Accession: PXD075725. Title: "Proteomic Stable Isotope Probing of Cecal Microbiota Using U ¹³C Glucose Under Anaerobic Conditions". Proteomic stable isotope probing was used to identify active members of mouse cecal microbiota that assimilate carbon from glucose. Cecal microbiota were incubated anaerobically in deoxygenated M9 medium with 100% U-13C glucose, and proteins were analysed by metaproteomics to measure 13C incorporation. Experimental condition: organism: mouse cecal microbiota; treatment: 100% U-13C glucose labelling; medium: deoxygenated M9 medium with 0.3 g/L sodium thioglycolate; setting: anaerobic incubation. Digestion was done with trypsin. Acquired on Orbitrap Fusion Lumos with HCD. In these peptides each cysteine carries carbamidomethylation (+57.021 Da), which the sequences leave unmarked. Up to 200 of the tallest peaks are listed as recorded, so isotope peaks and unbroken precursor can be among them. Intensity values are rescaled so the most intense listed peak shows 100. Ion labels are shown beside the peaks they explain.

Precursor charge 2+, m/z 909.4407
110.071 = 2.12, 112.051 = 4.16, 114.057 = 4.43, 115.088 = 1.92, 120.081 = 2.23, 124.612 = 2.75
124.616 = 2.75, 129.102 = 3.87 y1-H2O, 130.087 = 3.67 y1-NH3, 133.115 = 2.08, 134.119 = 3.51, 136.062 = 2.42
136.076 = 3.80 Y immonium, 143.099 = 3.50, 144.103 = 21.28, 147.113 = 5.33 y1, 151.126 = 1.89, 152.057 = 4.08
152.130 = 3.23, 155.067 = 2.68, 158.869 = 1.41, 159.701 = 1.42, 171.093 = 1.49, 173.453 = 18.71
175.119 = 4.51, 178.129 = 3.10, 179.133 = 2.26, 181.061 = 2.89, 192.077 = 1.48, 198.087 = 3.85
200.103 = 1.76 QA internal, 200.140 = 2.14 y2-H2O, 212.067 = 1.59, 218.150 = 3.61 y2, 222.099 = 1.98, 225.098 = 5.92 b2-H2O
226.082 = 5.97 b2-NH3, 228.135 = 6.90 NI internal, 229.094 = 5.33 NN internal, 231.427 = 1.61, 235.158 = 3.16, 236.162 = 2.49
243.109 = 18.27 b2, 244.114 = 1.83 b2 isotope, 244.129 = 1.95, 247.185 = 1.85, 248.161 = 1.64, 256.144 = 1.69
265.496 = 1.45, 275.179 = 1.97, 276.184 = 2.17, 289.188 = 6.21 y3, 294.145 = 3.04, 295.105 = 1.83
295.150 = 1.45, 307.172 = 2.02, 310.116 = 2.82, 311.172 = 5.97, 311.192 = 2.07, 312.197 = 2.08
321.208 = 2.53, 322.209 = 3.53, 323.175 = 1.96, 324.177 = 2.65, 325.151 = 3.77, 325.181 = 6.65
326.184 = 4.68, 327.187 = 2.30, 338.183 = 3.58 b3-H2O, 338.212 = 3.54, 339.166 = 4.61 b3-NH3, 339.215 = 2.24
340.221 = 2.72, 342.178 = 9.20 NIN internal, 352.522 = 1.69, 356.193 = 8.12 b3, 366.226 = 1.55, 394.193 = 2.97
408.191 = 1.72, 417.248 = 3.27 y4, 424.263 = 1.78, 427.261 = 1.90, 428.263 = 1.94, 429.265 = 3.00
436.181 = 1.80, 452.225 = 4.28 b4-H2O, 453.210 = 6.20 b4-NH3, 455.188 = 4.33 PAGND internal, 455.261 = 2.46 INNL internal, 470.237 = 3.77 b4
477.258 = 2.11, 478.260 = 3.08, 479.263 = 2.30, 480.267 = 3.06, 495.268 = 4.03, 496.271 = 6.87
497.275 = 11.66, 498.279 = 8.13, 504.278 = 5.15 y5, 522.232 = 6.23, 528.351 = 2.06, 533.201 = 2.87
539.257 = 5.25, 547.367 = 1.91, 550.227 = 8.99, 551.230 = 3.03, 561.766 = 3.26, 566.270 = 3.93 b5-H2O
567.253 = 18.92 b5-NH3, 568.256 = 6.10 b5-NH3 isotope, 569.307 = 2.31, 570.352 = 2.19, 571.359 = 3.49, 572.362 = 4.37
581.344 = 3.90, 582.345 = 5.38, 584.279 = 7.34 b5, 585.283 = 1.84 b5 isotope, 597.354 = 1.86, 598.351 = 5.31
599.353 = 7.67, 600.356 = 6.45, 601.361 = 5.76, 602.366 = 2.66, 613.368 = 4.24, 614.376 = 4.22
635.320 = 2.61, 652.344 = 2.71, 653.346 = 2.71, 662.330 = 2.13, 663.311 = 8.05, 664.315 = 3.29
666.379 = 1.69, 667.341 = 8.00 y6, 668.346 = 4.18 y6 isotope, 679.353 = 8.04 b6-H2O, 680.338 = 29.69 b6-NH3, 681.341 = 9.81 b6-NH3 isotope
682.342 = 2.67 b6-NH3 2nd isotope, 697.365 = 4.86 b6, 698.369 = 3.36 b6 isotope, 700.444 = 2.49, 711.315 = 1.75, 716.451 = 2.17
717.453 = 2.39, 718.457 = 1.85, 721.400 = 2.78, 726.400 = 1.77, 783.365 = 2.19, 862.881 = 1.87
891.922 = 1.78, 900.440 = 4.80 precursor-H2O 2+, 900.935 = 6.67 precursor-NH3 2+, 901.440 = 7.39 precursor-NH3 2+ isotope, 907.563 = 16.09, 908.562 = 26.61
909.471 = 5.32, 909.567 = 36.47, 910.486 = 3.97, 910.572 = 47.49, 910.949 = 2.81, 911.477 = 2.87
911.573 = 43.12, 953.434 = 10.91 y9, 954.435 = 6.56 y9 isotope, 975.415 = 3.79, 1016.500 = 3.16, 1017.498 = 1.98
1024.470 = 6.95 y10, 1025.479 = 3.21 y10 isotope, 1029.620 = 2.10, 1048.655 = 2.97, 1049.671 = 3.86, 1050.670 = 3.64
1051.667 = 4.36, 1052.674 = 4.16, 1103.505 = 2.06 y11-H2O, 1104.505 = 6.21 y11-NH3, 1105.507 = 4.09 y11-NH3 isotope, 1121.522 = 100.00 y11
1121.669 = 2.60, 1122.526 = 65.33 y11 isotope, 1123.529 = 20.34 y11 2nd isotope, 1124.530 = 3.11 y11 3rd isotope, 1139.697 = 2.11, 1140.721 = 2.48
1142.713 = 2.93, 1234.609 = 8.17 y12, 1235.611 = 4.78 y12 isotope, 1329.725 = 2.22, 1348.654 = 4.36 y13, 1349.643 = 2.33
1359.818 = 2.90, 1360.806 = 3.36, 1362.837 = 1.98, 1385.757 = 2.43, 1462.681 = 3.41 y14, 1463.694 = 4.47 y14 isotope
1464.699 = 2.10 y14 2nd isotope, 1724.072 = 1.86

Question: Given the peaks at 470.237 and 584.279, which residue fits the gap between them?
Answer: That is a gap of 114.042, so it matches asparagine (N) (residue mass 114.043).

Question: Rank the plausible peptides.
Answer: QNINNLPAGNDYSQAAK
Certainty: confident, 99%

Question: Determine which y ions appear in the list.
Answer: y1, y2, y3, y4, y5, y6, y9, y10, y11, y12, y13 and y14.